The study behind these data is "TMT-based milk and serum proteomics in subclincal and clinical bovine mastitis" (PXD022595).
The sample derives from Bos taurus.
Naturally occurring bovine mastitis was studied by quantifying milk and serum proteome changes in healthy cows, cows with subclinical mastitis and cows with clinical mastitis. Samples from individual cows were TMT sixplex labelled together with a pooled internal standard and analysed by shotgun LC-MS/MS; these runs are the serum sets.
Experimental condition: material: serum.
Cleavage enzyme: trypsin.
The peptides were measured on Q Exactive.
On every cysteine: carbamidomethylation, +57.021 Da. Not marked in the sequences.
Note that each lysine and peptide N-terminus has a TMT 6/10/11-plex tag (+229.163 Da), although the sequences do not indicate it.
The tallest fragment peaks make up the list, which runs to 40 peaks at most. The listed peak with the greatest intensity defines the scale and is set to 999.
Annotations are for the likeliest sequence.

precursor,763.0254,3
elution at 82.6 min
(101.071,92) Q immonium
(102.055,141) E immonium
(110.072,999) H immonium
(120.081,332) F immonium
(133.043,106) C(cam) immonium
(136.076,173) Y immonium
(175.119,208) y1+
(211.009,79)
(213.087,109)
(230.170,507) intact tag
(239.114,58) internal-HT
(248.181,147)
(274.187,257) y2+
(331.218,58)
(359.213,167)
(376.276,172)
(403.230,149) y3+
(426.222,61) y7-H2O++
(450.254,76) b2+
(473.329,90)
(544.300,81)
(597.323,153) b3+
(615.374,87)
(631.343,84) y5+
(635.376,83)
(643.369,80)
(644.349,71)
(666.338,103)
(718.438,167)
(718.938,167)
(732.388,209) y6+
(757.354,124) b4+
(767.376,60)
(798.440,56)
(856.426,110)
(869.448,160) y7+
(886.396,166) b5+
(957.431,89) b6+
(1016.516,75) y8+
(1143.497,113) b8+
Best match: YGFCEAADQFHTLDEVR
Confidence in the match: near certain, 99%
Modifications: only the fixed ones | Elemental formula: C98[13C]4H148N25[15N]O32S | Mass error: -1.5 ppm | Explained intensity: 70% | Bonds covered: 13 of 16 | Protein: Complement component C8 gamma chain (C8G, A0A3Q1MRQ2) | Organism: Bos taurus